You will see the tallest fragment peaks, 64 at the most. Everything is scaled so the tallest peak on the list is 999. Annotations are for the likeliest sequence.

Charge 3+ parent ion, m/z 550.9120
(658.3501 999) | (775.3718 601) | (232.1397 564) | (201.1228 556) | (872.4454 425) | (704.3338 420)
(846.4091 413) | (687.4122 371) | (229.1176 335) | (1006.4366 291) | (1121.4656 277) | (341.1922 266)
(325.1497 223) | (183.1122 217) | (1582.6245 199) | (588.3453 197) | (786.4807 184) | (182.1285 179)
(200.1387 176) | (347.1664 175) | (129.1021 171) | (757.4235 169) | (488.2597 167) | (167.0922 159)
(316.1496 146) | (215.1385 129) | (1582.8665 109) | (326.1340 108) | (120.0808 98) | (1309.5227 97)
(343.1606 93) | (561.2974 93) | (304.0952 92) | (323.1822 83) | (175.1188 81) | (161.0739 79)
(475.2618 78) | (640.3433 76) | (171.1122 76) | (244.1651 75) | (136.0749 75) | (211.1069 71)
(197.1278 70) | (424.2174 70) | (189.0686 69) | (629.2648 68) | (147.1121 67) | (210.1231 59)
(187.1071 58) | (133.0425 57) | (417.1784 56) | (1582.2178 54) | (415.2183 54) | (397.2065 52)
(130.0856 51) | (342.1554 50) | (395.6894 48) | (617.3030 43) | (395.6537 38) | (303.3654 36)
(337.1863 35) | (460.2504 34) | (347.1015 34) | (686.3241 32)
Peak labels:
m/z 147.1121: y_1 +K
m/z 341.1922: y_2 +H(cam)
m/z 488.2597: y_3 +F
m/z 617.3030: y_4 +E
m/z 704.3338: y_5 +S
m/z 775.3718: y_6 +A
m/z 846.4091: y_7 +A
m/z 1006.4366: y_8 +C(cam)
m/z 1121.4656: y_9 +D
m/z 1309.5227: y_11 +GM
m/z 229.1176: b_2 +VE
m/z 129.1021: y_1-H2O
m/z 130.0856: y_1-NH3
m/z 323.1822: y_2-H2O
m/z 686.3241: y_5-H2O
m/z 211.1069: b_2-H2O
m/z 201.1228: a_2
m/z 304.0952: int GMD
m/z 347.1015: int DC(cam)A
m/z 417.1784: int IGMD
m/z 120.0808: F immonium
m/z 133.0425: C(cam) immonium
Peptide: VEIGMDC(cam)AASEFH(cam)K
Confidence: fairly confident, 90%
Alternative assignments: -
Modifications: carbamidomethylation on C7 and carbamidomethylation on H13
Formula: C69H107N19O24S2
Calculated mass: 1649.7178 Da
Mass error: -2.2 ppm
Bond coverage: 11 of 13
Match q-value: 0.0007
Precursor neutral mass: 1649.714 Da
Residues whose order the peaks leave open: V1-E2, G4-M5

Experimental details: Sample species: Schistosoma mansoni. Recorded for this sample: material: esophageal fragment of adult worm; time: adult, 45 days after mouse infection. Protein digestion was performed with trypsin. Data acquired on Q Exactive HF.